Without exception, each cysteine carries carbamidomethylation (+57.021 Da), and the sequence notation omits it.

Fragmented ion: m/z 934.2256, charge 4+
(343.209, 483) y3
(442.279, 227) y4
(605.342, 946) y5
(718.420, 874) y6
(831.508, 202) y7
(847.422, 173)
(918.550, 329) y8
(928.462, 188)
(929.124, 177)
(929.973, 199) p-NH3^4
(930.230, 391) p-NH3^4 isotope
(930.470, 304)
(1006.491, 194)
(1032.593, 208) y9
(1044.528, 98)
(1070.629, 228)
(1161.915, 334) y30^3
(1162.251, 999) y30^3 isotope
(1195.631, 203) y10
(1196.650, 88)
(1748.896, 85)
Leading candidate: HIGHDFENPLAWSHNKVEGKLEYNSLLYVPAR
Est. probability: 0.90
Alternative assignments: nothing close
Calculated mass: 3732.8801 Da; Bond coverage: 9 of 31; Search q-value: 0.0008; Protein's organism: Pseudomonas putida; Order taken from the database: H1-I2, G3-E22, P30-R32

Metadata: Organism: Pseudomonas putida KT2440. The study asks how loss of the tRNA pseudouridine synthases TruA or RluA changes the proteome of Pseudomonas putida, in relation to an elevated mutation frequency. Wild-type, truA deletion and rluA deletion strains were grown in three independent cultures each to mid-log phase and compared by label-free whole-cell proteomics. Sample conditions: strain: PaW85 (KT2440 isogenic); material: whole cells; genotype: rluA deletion; medium: M9 glucose + casamino acids; time: mid-log phase. The sample was digested using trypsin. Mass spectrometer used: LTQ Orbitrap XL.